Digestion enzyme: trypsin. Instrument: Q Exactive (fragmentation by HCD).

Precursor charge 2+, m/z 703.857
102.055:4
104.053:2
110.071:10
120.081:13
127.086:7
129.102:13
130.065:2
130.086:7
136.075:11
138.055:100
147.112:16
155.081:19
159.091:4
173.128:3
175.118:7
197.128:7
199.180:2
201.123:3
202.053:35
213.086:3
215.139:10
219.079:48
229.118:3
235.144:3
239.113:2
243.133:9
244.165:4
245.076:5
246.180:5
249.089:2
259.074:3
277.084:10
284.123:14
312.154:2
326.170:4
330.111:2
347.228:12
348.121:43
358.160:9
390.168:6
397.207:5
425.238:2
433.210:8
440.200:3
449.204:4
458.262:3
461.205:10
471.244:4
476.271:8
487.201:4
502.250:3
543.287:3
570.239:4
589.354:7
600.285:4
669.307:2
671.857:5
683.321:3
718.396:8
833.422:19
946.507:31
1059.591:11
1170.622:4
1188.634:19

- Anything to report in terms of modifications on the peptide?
  Yep: oxidation on M2.

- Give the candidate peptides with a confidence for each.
  1. AM[+15.9949]EIIDELETVK (99%)

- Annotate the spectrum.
  Imm-E: 102.06
Imm-M: 104.05
y1-H2O: 129.10
y1-NH3: 130.09
y1: 147.11
b2-CH4SO: 155.08
b2: 219.08
y2: 246.18
b3-CH4SO: 284.12
b3-H2O: 330.11
y3: 347.23
b3: 348.12
int(IDE): 358.16
int(M[+15.9949]EI): 390.17
b4-CH4SO: 397.21
a4: 433.21
y4-H2O: 458.26
b4: 461.21
int(EIID): 471.24
y4: 476.27
int(DELE): 487.20
y5: 589.35
parent-CH4SO(2+): 671.86
y6: 718.40
y7: 833.42
y8: 946.51
y9: 1059.59
y10-H2O: 1170.62
y10: 1188.63

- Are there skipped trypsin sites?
  None.

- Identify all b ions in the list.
  b2, b3 and b4.